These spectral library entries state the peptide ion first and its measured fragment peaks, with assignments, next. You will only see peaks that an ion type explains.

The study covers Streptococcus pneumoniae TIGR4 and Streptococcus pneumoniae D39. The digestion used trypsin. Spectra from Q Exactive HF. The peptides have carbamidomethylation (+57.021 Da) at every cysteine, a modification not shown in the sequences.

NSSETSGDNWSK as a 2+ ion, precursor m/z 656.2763
102.055 18 imm(E)
145.061 7 int(SG)
147.113 19 y1
159.091 19 imm(W)
161.094 8 int(TS-CO)
171.076 16 int(TS-H2O)
174.088 85 a2
184.072 10 b2-H2O
185.057 19 b2-NH3
189.086 12 int(TS)
199.072 13 int(SE-H2O)
202.082 100 b2
217.081 20 int(SE)
230.075 9 int(DN)
234.143 43 y2
271.104 18 b3-H2O
287.097 10 int(GDN)
289.112 12 b3
420.219 22 y3
534.267 34 y4
706.319 42 y6
793.345 58 y7
894.388 64 y8
1005.435 13 y9-H2O
1023.444 12 y9
Confidence: very strong, 99%

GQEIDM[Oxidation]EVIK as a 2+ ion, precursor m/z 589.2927
84.081 19 imm(K-NH3)
86.097 48 imm(L/I)
130.086 25 y1-NH3
147.113 57 y1
169.061 75 b2-NH3
186.088 100 b2
260.196 23 y2
298.099 17 b3-NH3
315.130 24 b3
750.363 23 y6
Confidence: very strong, 99%

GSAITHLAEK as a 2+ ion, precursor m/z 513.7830
84.081 38 imm(K-NH3)
86.097 100 imm(L/I)
110.072 16 imm(H)
117.066 18 a2
129.102 37 y1-H2O
130.087 31 y1-NH3
145.060 13 b2
147.112 32 y1
198.088 71 b3-H2O
216.097 22 b3
239.114 33 int(TH)
251.150 14 int(HL)
276.156 11 y2
347.193 26 y3
406.236 12 y7++
423.236 19 int(AITH)
460.276 31 y4
698.380 47 y6
811.453 11 y7
Confidence: very strong, 99%